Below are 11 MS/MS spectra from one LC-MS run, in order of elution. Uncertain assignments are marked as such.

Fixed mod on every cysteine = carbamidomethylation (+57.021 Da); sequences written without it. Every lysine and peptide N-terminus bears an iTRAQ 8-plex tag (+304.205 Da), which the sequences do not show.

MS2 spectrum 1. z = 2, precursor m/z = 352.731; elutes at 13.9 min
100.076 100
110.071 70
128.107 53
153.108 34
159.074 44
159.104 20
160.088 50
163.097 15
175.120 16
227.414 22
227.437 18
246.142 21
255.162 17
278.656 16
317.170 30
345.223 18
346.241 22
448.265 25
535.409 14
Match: none found

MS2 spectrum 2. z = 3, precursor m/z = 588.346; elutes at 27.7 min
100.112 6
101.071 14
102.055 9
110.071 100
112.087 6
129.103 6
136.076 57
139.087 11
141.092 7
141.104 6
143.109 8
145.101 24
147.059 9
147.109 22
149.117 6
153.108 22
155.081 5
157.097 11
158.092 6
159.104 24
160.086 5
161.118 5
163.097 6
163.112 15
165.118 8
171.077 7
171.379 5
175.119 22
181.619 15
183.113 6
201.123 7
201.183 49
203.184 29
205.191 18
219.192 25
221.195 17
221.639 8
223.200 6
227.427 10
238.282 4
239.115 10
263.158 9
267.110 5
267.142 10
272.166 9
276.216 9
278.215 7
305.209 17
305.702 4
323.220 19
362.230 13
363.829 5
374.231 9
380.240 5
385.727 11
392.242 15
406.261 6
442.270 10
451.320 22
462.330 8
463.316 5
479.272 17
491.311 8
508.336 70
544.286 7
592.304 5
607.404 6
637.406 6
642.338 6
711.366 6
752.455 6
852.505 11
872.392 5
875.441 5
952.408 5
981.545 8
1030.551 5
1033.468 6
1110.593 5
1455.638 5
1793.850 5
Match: none found

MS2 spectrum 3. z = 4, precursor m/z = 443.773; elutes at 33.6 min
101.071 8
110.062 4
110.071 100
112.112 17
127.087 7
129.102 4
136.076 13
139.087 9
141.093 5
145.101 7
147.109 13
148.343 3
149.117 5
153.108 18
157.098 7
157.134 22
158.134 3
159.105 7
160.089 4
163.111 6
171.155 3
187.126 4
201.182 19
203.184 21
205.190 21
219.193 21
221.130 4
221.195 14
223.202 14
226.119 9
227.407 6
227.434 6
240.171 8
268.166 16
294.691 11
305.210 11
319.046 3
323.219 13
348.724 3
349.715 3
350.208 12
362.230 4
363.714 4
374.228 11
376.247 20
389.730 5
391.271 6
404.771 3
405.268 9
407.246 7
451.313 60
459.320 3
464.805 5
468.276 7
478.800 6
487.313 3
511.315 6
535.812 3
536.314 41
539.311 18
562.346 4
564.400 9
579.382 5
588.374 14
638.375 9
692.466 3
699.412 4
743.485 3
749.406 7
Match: unassigned

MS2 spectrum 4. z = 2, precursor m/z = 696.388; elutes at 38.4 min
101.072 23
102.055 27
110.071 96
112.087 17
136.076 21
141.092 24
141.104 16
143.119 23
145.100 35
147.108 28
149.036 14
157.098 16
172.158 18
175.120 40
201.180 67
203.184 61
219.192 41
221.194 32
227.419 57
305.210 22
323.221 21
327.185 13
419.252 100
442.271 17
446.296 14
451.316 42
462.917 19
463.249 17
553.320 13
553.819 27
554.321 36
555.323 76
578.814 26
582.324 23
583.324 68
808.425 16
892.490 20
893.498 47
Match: no confident match

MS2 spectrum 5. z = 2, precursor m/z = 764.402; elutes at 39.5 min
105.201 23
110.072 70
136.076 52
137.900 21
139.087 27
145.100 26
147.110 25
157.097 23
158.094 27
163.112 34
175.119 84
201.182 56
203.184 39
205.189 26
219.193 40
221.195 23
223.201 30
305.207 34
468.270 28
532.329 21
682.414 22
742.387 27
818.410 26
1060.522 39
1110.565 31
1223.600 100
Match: none found

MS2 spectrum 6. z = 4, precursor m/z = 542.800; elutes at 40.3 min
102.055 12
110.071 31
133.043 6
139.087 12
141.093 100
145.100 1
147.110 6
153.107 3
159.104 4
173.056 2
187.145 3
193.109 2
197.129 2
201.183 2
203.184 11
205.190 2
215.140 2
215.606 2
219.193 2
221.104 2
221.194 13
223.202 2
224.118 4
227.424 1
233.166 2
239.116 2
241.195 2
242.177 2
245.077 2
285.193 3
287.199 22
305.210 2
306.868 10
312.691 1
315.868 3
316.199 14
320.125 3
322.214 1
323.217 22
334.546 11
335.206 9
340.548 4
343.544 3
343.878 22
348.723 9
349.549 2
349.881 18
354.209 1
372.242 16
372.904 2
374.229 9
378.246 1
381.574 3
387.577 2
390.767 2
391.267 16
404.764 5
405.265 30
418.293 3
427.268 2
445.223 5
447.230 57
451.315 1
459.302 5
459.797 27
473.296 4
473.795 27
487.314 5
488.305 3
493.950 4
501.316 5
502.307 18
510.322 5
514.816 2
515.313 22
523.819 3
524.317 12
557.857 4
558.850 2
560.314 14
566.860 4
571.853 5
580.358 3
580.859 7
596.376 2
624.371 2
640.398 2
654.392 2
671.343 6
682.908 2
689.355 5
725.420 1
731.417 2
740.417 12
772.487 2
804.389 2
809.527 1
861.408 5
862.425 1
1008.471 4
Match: none found

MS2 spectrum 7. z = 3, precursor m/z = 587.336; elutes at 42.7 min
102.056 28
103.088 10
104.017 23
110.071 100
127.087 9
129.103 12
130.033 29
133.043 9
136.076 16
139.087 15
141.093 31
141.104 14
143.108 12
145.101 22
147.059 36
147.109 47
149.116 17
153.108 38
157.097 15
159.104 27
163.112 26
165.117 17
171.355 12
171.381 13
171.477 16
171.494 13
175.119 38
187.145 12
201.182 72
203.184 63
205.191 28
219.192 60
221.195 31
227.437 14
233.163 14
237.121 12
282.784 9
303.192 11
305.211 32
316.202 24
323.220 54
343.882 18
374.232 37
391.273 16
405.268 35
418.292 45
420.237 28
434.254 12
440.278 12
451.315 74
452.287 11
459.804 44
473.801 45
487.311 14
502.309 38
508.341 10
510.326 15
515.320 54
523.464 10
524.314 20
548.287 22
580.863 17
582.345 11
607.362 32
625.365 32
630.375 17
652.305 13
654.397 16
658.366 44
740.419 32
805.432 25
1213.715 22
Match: not identified

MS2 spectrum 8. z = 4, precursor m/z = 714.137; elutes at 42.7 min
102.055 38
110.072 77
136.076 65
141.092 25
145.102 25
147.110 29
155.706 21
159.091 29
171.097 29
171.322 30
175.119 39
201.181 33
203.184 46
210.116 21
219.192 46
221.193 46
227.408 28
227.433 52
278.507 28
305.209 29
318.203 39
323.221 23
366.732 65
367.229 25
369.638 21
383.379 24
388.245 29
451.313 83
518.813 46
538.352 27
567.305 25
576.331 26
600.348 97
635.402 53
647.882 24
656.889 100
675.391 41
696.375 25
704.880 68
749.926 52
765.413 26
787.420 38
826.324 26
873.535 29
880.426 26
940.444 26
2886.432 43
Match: GVDVVVGGHSNTFLYTGNPPSK
Confidence: 90%
Modified residues: only the fixed ones; Monoisotopic mass: 2852.5282 Da; Cleavages seen: 8 of 21
Fragment ions: 451.313 is y1; 538.352 is y2; 635.402 is y3; 318.203 is y3^2; 366.732 is y4^2; 576.331 is b3; 675.391 is b4; 873.535 is b6; 787.420 is b13^2; 704.880 is b12-H2O^2; 110.072 is imm H; 136.076 is imm Y

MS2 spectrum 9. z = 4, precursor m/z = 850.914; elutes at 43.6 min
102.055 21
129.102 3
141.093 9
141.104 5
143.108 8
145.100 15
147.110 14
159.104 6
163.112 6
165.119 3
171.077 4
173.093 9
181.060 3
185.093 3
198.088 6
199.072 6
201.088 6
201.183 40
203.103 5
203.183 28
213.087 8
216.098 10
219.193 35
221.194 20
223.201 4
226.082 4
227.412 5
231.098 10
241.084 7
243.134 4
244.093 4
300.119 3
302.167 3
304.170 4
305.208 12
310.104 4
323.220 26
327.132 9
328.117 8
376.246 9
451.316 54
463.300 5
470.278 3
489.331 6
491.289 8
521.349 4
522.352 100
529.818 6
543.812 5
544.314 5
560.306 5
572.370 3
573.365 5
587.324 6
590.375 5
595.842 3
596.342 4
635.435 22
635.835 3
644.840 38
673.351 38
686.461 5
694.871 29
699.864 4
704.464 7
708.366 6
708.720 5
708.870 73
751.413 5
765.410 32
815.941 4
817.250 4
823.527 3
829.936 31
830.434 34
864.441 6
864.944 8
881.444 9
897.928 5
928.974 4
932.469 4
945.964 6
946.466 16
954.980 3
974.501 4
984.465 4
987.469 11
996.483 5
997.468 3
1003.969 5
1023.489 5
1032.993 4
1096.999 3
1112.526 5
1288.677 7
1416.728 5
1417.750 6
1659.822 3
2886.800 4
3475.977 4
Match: none found

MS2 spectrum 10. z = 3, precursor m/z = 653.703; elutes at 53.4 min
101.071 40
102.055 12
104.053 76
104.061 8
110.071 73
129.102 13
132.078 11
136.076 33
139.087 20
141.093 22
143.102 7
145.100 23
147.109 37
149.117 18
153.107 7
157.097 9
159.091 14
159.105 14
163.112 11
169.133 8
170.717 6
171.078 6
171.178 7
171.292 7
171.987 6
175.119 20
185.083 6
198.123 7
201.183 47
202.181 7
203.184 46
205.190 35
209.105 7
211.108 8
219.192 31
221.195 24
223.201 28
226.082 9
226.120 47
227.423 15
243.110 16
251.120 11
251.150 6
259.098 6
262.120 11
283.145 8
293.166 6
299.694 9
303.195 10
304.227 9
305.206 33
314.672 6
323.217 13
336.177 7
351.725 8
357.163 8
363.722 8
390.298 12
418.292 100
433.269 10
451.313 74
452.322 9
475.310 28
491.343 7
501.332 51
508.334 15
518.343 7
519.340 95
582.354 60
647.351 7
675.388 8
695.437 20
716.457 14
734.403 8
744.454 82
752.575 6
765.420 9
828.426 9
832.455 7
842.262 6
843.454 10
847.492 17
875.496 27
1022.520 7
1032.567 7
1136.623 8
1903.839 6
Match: LTPQMFNQLMK
Confidence: 95%
Modified residues: only the fixed ones; Monoisotopic mass: 1958.0943 Da; Cleavages seen: 8 of 10
Fragment ions: 451.313 is y1; 582.354 is y2; 695.437 is y3; 418.292 is b1; 519.340 is b2; 744.454 is b4; 875.496 is b5; 1136.623 is b7; 501.332 is b2-H2O; 390.298 is a1; 491.343 is a2; 716.457 is a4; 847.492 is a5; 101.071 is imm Q; 104.053 is imm M

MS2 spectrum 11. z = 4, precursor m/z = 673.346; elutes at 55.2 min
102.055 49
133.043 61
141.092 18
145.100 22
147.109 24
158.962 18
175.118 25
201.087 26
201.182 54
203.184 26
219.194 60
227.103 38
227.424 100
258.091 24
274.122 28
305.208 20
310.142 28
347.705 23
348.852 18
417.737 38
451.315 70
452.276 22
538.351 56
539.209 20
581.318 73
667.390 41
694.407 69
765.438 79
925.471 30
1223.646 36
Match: FELACLANLCPETAEESK
Confidence: 98%
Modified residues: only the fixed ones; Monoisotopic mass: 2689.3553 Da; Cleavages seen: 9 of 17
Fragment ions: 451.315 is y1; 538.351 is y2; 667.390 is y3; 452.276 is b1; 581.318 is b2; 694.407 is b3; 765.438 is b4; 925.471 is b5; 1223.646 is b8; 102.055 is imm E; 133.043 is imm C(cam)

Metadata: Sampled organism(s): Capra hircus. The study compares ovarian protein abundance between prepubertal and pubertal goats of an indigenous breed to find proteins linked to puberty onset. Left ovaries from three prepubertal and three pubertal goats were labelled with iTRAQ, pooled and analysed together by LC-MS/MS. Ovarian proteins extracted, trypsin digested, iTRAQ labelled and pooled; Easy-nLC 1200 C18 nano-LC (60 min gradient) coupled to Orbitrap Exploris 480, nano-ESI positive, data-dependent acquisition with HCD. Recorded for this sample: strain: Anhui white goat; material: ovary; itraq mix: prepubertal and pubertal ovaries. Enzyme used for proteolysis: trypsin.